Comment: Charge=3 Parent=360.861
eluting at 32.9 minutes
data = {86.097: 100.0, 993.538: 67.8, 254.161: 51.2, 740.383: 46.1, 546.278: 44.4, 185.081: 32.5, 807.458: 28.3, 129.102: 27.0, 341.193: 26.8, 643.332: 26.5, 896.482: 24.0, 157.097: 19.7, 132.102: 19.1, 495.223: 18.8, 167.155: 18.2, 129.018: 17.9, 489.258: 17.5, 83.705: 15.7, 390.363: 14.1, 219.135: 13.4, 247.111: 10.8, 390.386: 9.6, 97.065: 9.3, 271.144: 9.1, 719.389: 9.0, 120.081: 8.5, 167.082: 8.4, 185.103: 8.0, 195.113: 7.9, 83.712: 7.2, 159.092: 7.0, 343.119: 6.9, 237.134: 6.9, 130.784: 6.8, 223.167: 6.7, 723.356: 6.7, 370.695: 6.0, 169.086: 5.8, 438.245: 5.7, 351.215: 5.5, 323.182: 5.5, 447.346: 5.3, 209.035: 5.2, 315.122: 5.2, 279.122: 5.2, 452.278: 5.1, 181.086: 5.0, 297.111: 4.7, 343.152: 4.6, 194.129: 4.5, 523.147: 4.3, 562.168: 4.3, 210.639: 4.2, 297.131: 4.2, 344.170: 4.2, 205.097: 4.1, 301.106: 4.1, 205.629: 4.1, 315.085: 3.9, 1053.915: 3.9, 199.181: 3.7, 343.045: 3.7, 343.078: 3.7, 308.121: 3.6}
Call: SPRPPGQRW 99%
Mods: none
Chemical formula: C48H73N17O12
Calculated monoisotopic mass: 1079.5625 Da
Share of listed intensity explained: 37%
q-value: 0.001
From protein: Alpha-(1,3)-fucosyltransferase 4 (FUT4, P22083)
Precursor neutral mass: 1079.561 Da
Stretches of unproven order: Q7-R8
Ions assigned: a2 157.097, Imm-W 159.092, b2-H2O 167.082, y1 205.097, b3-H2O 323.182, b3 341.193, y2-NH3 344.170, internal-PRP 351.215, y6^2+ 370.695, b4 438.245, y3 489.258, y4 546.278, y5 643.332, y6-NH3 723.356, y6 740.383, y7 896.482, y8 993.538

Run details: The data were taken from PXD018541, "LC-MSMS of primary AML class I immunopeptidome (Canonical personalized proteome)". This one is from Homo sapiens. Digestion enzyme: none used. MS instrument: Q Exactive HF.